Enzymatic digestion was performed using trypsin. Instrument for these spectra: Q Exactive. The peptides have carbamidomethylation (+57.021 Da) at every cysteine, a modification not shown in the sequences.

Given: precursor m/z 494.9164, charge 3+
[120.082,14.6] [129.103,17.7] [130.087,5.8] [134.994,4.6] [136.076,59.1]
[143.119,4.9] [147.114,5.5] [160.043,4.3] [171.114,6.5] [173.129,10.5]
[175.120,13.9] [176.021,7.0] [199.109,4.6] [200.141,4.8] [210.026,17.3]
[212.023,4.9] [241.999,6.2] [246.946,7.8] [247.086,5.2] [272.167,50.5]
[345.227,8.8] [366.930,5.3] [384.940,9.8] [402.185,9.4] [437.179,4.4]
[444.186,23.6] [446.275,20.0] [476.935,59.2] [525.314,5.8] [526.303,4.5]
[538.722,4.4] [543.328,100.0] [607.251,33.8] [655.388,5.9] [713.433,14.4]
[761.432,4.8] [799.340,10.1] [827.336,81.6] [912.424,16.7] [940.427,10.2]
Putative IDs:
1. RGDDYYGLPTAVR	99%
Modified residues: none
Chemical formula: C65H99N19O21
Monoisotopic mass: 1481.7263 Da
Mass error: +0.7 ppm
Backbone bonds with an ion: 8 of 12
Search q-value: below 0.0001
Measured neutral mass: 1481.727 Da
Peak identities:
175.120: y1
345.227: y3
446.275: y4
543.328: y5
272.167: y5^2+
713.433: y7
444.186: b4
607.251: b5
827.336: b7
940.427: b8
525.314: y5-H2O
526.303: y5-NH3
799.340: a7
912.424: a8
143.119: int. GL-CO
171.114: int. GL
199.109: int. PT
136.076: imm. Y